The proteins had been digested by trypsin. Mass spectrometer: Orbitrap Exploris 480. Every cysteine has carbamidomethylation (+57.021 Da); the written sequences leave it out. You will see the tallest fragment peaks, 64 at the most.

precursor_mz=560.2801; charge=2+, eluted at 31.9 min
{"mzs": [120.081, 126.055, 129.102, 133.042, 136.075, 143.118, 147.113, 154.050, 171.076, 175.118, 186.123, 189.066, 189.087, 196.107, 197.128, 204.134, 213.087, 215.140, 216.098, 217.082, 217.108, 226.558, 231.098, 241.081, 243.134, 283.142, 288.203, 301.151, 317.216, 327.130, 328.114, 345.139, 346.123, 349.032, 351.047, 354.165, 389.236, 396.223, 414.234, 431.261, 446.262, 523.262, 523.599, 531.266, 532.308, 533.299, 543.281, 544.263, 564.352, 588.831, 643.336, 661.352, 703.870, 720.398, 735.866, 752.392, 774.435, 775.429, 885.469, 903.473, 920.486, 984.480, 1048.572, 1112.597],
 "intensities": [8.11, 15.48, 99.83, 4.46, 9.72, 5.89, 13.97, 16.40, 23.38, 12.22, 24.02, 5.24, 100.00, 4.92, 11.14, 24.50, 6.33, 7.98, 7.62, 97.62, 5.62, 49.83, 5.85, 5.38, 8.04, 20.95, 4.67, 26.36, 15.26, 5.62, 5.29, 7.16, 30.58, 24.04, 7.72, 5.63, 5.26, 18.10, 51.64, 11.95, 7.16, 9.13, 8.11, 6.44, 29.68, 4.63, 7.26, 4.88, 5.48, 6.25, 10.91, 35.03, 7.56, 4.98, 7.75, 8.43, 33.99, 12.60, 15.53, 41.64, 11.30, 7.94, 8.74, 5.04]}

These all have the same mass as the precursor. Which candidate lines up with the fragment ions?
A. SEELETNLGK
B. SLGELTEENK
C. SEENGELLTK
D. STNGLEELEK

Best fit: A

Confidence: near certain, 99%
Annotated peaks: 129.10 -> y(1)-H2O, 147.11 -> y(1), 186.12 -> y(2)-H2O, 189.09 -> a(2), 204.13 -> y(2), 213.09 -> internal ET-H2O, 215.14 -> internal EL-CO, 216.10 -> internal TN, 217.08 -> b(2), 231.10 -> internal ET, 243.13 -> internal EL, 317.22 -> y(3), 327.13 -> internal ETN-H2O, 328.11 -> b(3)-H2O, 345.14 -> internal ETN, 346.12 -> b(3), 414.23 -> y(4)-NH3, 431.26 -> y(4), 532.31 -> y(5), 643.34 -> y(6)-H2O, 661.35 -> y(6), 774.44 -> y(7), 885.47 -> y(8)-H2O, 903.47 -> y(8)